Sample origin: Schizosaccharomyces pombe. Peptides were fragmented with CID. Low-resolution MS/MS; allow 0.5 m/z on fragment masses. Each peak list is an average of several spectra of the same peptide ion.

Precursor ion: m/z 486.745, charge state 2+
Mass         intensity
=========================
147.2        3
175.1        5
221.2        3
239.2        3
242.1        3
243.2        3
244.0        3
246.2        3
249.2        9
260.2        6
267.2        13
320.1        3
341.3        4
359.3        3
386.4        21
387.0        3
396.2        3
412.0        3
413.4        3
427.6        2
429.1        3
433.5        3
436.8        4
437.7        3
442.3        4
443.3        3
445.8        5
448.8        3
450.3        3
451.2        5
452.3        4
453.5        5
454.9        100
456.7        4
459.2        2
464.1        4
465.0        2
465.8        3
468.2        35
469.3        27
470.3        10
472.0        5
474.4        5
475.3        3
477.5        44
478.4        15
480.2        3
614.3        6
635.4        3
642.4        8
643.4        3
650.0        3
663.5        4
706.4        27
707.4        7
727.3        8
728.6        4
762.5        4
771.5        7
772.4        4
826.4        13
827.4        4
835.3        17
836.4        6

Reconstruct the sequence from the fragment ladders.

At charge 2+, a precursor m/z of 486.745 gives a neutral mass of 971.475 Da.

Series: y; read from: C-terminus; start: water plus a proton (19.018):
y1 147.2: +128.2 = K/Q
y2 246.2: +99.0 = V
y3 359.3: +113.1 = L/I
y5 635.4: +276.1 = a gap that fits E + F, or E + M(+15.99), or L/I + Y (order open)
y6 706.4: +71.0 = A
y7 835.3: +128.9 = E
From the end of the y ladder to the whole peptide (MH+): 137.2 = H

b ions: N-terminus first, starting mass one proton (1.007):
b2 267.2: +266.2 = a gap that fits C + Y, or E + H (order open)
b 614.3: +347.1 = a gap that this step does not resolve
b 727.3: +113.0 = L/I
b 826.4: +99.1 = V
Beyond the last b ion, up to the whole peptide (MH+, less water): 128.1 = K/Q

These singly charged ions give only part of the sequence: HEA(276.1 Da)LV(K/Q). Each L may be isoleucine.

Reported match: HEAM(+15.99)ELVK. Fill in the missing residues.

276.1 = M(+15.99)E (calculated 276.078)
Peptide mass: 971.475 Da (calculated).

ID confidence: 99%
Peak labels:
  147.2 y1
  246.2 y2
  359.3 y3
  635.4 y5
  706.4 y6
  835.3 y7
  267.2 b2
  614.3 b5
  727.3 b6
  826.4 b7
  341.3 y3-H2O
  249.2 b2-H2O
  320.1 b3-H2O
  239.2 a2
  477.5 p-H2O(2+)
  707.4 y6 M+1
  827.4 b7 M+1
  836.4 y7 M+1